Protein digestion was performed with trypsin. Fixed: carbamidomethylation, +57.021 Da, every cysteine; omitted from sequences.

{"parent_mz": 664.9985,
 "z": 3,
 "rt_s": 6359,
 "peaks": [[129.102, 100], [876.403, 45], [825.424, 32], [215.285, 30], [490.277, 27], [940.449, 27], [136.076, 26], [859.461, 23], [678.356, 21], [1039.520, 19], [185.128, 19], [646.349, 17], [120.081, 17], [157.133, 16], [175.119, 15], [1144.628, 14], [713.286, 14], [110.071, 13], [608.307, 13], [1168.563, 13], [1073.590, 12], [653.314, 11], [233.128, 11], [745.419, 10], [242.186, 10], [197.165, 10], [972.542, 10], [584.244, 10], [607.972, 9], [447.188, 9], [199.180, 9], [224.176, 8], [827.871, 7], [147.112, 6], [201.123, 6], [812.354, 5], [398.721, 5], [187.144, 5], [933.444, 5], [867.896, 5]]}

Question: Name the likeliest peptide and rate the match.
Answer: KLPYGEHEVDFSTPFAR
P(correct): 0.99

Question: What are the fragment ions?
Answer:
ion	m/z
y1 +R	175.119
y4 +PFA	490.277
y6 +ST	678.356
y8 +DF	940.449
y9 +V	1039.520
y11^2+ +HE	653.314
y14^2+ +YGE	827.871
y15^2+ +P	876.403
b2 +KL	242.186
b7	825.424
b10 +EVD	1168.563
y15-17^2+	867.896
b2-18	224.176
int PYGE	447.188
int PYGEH	584.244
int PYGEHE	713.286
imm(H)	110.071
imm(F)	120.081
imm(Y)	136.076

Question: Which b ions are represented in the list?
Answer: b2, b7 and b10.

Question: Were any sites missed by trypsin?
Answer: 1; cleavage was missed after K1.

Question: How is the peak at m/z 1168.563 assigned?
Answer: The identity of the m/z 1168.563 peak is b10: the first 10 residues (KLPYGEHEVD), charge 1+.

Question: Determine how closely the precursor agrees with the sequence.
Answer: Calculated m/z: 664.9987; error: -0.2 ppm.